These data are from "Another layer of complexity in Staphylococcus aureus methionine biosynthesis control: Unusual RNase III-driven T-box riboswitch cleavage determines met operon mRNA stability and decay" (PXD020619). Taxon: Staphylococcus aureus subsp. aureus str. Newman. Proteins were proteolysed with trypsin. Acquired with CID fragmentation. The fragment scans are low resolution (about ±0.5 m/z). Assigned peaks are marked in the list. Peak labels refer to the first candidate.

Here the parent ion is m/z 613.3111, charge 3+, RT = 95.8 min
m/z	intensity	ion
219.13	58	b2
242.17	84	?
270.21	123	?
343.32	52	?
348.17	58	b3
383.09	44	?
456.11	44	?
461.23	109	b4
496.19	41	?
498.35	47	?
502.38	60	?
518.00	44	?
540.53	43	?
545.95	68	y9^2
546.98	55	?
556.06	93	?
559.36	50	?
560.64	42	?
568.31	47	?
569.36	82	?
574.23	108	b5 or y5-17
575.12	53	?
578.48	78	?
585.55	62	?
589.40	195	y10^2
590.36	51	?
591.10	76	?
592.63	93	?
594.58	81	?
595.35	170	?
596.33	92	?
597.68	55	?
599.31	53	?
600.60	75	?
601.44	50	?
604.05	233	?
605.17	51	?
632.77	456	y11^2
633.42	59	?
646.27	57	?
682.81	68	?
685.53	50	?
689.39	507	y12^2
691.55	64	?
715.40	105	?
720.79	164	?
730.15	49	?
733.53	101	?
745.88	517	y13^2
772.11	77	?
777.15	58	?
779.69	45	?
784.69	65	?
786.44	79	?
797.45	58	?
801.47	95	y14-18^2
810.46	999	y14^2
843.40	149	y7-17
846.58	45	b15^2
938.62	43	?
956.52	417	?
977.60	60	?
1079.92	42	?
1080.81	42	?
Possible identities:
- AFELISSDDRLTDEVK [almost certain, 99%]
Modified residues: none
Elemental formula: C79H128N20O30
Calculated mass: 1836.9105 Da
Precursor error: +0.5 ppm
Explained intensity: 46%
Taxon: Staphylococcus aureus
Precursor neutral mass: 1836.911 Da
Residues the ladder does not order: A1-F2, D8-V15